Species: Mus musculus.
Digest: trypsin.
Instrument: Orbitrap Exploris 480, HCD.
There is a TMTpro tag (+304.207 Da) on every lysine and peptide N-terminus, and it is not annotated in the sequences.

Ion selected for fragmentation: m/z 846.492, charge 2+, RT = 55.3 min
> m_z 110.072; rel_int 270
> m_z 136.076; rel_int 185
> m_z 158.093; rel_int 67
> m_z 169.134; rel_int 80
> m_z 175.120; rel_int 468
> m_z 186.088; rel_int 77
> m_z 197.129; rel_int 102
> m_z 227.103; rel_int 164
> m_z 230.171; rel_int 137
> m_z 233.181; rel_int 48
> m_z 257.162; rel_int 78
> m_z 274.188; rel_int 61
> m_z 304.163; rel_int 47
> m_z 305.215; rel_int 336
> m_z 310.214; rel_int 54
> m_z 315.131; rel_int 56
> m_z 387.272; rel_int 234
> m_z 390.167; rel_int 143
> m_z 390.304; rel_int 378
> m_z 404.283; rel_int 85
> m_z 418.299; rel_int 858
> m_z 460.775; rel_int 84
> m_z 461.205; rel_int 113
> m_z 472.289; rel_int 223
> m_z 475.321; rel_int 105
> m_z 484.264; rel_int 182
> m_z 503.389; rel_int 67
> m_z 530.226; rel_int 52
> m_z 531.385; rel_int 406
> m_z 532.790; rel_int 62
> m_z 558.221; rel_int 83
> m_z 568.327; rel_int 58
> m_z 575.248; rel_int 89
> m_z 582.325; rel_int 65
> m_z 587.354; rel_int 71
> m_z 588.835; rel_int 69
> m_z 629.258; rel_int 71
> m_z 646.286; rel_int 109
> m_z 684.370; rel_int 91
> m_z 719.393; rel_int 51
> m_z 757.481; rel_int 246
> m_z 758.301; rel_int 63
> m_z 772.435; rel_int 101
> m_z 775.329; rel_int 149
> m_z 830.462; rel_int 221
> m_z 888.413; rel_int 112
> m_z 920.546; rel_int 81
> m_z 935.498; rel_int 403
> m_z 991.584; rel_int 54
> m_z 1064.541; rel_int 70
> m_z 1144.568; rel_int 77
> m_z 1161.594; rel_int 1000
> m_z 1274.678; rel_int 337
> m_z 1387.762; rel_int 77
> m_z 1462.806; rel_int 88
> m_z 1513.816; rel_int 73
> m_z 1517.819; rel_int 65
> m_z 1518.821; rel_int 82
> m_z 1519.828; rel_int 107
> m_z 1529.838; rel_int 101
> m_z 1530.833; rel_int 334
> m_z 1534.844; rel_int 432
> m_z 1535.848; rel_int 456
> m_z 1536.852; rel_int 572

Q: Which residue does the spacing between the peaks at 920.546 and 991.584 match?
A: The gap amounts to 71.038; the matching residue is alanine (A) at residue mass 71.037.

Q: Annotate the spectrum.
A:
immonium Y 136.076
y1-NH3 158.093
y1 175.120
internal AN 186.088
internal PE 227.103
y2-NH3 257.162
y2 274.188
cleaved tag 305.215
internal NAE 315.131
y3 387.272
internal PEY 390.167
a1 390.304
b1 418.299
internal PEYA 461.205
a2 503.389
b2 531.385
internal PEYAN 575.248
y5 587.354
internal PEYANA 646.286
y6-NH3 684.370
b4 757.481
y7 772.435
b5 920.546
y8 935.498
b6 991.584
y9 1064.541
y10-NH3 1144.568
y10 1161.594
y11 1274.678

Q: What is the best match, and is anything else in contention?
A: LLPEYANAEIVR - almost certain

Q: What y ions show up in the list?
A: y1, y2, y3, y5, y7, y8, y9, y10 and y11.

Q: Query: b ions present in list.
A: b1, b2, b4, b5 and b6.

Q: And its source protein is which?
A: MYG1 exonuclease (Myg1, Q9JK81), residues 66 to 77.

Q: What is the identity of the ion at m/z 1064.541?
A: m/z 1064.541: y9, the last 9 residues (EYANAEIVR), charge 1+.